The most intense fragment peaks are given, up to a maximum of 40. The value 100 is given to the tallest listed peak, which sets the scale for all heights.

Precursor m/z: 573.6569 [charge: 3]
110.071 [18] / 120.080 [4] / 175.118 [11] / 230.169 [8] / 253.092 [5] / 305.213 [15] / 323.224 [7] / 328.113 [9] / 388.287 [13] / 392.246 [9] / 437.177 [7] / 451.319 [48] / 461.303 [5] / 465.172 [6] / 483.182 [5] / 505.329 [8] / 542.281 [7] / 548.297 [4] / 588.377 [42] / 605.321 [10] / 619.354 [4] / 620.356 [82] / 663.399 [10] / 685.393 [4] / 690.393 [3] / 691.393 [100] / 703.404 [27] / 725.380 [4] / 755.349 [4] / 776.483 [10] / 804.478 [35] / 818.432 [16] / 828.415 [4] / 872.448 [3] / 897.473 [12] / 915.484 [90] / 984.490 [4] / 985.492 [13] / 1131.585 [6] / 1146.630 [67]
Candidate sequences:
#1 [+304.2071]-SLDAIPDN[+0.9840]HK[+304.2071] (0.99)
Modifications: a TMTpro tag on the N-terminus, deamidation on N8 and a TMTpro tag on K10; Formula: C63[13C]14H125N15[15N]4O24; Precursor mass error: -0.4 ppm; Backbone bonds with an ion: 9 of 9; From protein: F-actin-capping protein subunit beta (Capzb, P47757); Species: Mus musculus; Neutral mass: 1717.949 Da; Residues whose order the peaks leave open: none
Identified fragments:
b4	691.393
y5	915.484
b3	620.356
y1	451.319
y2	588.377
b5	804.478
y3	703.404
imm H	110.071
y4	818.432
tag ion	305.213
y5-H2O	897.473
a5	776.483
a4	663.399
internal PDN[+0.9840]	328.113
b1	392.246
b2	505.329
b8	1131.585
internal PDN[+0.9840]H	465.172
internal N[+0.9840]H	253.092
y3-H2O	685.393

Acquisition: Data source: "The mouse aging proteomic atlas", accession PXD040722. The sample comes from Mus musculus. Recorded for this sample: strain: C57BL/6J; genotype: wild type; mixed in run: ages 6, 15, 24 and 30 months. The protease used was trypsin. Recorded on Orbitrap Fusion Lumos.